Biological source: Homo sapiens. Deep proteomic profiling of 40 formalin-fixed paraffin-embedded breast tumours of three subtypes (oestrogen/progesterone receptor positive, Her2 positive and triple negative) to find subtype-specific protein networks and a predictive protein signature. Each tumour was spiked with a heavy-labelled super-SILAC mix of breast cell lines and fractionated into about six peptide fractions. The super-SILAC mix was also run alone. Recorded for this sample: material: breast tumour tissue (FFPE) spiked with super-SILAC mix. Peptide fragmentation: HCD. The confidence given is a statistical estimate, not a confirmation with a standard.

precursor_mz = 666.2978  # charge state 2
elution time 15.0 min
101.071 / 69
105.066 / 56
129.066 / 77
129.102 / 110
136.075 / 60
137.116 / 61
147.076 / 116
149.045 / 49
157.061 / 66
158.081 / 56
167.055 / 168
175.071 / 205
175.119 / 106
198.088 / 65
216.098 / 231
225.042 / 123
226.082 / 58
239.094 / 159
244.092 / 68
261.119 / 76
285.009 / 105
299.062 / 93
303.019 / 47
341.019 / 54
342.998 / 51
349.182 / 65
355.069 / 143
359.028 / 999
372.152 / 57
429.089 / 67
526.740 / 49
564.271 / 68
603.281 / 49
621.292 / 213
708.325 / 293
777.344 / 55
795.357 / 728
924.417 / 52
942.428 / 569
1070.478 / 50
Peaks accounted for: 175.12 y1, 349.18 y3, 564.27 y5, 621.29 y6, 708.33 y7, 795.36 y8, 942.43 y9, 1070.48 y10, 175.07 b2, 603.28 y6-H2O, 777.34 y8-H2O, 924.42 y9-H2O, 526.74 y10-H2O++, 157.06 b2-H2O, 244.09 b3-H2O, 372.15 b4-H2O, 147.08 a2, 198.09 internal-SQ-H2O, 216.10 internal-SQ, 101.07 imm Q
Suggested sequence: SSSQFSSGSQSSR - very strong
Modifications: none
Formula: C51H82N18O24
Theoretical neutral mass: 1330.5749 Da
Bond coverage: 9 of 12
Source protein: Keratin, type I cytoskeletal 14 (KRT14, P02533)
Position in protein: 427-439
Observed mass: 1330.581 Da